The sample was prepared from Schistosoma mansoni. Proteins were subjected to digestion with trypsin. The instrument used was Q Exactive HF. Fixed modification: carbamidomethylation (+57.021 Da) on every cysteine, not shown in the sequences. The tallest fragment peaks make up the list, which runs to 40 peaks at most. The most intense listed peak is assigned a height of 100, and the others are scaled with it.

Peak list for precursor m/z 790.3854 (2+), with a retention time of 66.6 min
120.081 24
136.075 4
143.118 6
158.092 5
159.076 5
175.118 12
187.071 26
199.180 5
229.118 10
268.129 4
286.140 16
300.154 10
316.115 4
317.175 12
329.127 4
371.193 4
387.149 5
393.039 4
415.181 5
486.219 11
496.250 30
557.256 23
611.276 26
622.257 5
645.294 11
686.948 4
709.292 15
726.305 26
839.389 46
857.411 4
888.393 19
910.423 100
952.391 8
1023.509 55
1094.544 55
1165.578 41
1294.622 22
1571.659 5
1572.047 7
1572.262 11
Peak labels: y8 (910.42), y10 (1094.54), y9 (1023.51), y7 (839.39), y11 (1165.58), y4 (496.25), y6 (726.31), b2 (187.07), y5 (611.28), Imm-F (120.08), b6 (557.26), y12 (1294.62), b3 (286.14), y1 (175.12), b5 (486.22), internal VE (229.12), internal AVE (300.15), b4 (415.18), a2 (159.08), y1-NH3 (158.09), internal AVEA (371.19), b3-H2O (268.13)
Ranking:
1) DAVEAAIALDDSSFR (0.99)
Monoisotopic mass: 1578.7526 Da; Bonds covered: 11 of 14; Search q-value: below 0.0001; Measured neutral mass: 1578.756 Da; Order not fixed by the main ion series: D1-A2, S12-F14